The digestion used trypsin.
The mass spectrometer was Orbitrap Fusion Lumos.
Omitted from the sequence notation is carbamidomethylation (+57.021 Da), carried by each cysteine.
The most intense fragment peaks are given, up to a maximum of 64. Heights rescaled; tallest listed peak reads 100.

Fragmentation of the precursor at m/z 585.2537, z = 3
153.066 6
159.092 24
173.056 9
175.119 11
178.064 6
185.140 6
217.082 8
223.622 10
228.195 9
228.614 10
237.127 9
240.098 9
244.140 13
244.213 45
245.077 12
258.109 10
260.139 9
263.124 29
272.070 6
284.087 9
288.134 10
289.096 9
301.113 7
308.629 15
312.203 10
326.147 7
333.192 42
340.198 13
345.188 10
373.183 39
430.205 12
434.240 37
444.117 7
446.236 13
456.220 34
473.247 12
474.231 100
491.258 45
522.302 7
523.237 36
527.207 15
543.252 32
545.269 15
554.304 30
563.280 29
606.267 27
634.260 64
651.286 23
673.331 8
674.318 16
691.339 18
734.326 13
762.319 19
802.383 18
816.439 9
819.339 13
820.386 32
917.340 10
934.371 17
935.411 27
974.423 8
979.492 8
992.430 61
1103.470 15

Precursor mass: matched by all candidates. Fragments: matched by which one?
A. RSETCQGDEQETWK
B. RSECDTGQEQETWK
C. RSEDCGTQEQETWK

Answer: A

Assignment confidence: high
Fragment ions:
* 333.192 = y(2)
* 434.240 = y(3)
* 563.280 = y(4)
* 691.339 = y(5)
* 820.386 = y(6)
* 935.411 = y(7)
* 992.430 = y(8)
* 244.140 = b(2)
* 373.183 = b(3)
* 474.231 = b(4)
* 634.260 = b(5)
* 762.319 = b(6)
* 819.339 = b(7)
* 934.371 = b(8)
* 545.269 = y(4)-18
* 673.331 = y(5)-18
* 674.318 = y(5)-17
* 974.423 = y(8)-18
* 1103.470 = y(9)-17
* 456.220 = b(4)-18
* 228.614 = b(4)-18^2
* 308.629 = b(5)-18^2
* 917.340 = b(8)-17
* 345.188 = a(3)
* 446.236 = a(4)
* 606.267 = a(5)
* 734.326 = a(6)
* 173.056 = int(GD)
* 217.082 = int(SE)
* 240.098 = int(EQ-18)
* 245.077 = int(DE)
* 258.109 = int(EQ)
* 260.139 = int(TW-28)
* 288.134 = int(TW)
* 289.096 = int(CQ)
* 301.113 = int(QGD)
* 159.092 = imm. W